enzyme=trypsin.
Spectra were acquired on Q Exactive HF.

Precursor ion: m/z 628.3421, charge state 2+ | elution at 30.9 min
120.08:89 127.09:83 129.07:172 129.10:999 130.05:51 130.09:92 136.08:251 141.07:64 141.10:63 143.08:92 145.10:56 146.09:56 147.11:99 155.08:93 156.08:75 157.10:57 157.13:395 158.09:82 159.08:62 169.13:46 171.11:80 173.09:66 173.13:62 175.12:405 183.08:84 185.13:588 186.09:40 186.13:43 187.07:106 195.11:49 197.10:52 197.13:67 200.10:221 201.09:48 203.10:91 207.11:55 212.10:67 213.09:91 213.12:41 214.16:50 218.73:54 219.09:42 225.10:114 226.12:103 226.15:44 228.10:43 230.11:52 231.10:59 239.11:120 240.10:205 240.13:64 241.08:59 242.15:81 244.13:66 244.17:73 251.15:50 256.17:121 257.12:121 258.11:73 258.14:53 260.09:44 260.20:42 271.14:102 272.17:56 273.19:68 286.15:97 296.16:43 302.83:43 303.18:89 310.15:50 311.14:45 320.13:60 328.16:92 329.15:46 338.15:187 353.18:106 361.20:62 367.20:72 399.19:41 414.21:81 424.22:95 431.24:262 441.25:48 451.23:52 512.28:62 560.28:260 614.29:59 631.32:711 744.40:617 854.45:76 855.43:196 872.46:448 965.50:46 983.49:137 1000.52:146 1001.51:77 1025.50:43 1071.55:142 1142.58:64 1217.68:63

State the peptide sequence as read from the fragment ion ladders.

Precursor m/z 628.3421, charge 2+, neutral mass 1254.670 Da.

y series from the C-terminal end, starting value H2O + H+ (19.018):
y1 175.12: +156.10 = R
y2 303.18: +128.06 = Q
y3 431.24: +128.06 = Q
y4 560.28: +129.04 = E
y5 631.32: +71.04 = A
y6 744.40: +113.08 = L/I
y7 872.46: +128.06 = Q
y8 1000.52: +128.06 = Q
y9 1071.55: +71.03 = A
y10 1142.58: +71.03 = A
Delta mass, final y ion to intact peptide (MH+): 113.10 = L/I

With a proton (1.007) as the starting point, the b ladder from the N-terminus reads:
b2 185.13: +184.12 = a gap that could be A + L/I
b3 256.17: +71.04 = A
b5 512.28: +256.11 = a gap consistent with Q + Q

The peptide that matches is LAAQQLAEQQR, with a calculated mass of 1254.668 Da. Caveat: nothing in these steps tells L from I.

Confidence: high, 99%
Ion assignments: y1 +R 175.12, y2 +Q 303.18, y3 +Q 431.24, y4 +E 560.28, y5 +A 631.32, y6 +L 744.40, y7 +Q 872.46, y8 +Q 1000.52, y9 +A 1071.55, y10 +A 1142.58, b2 +LA 185.13, b3 +A 256.17, b5 +QQ 512.28, y1-NH3 158.09, y2-NH3 286.15, y3-NH3 414.21, y5-NH3 614.29, y7-H2O 854.45, y7-NH3 855.43, y8-NH3 983.49, b4-NH3 367.20, a2 157.13, int(AA) 143.08, int(AE-CO) 173.09, int(AE-H2O) 183.08, int(AQ) 200.10, int(AE) 201.09, int(QL-CO) 214.16, int(EQ-CO) 230.11, int(EQ-H2O) 240.10, int(QL) 242.15, int(QQ) 257.12, int(EQ) 258.11, int(AAQ) 271.14, int(AEQ-H2O) 311.14, int(AQQ) 328.16, int(AEQ) 329.15, int(AAQQ) 399.19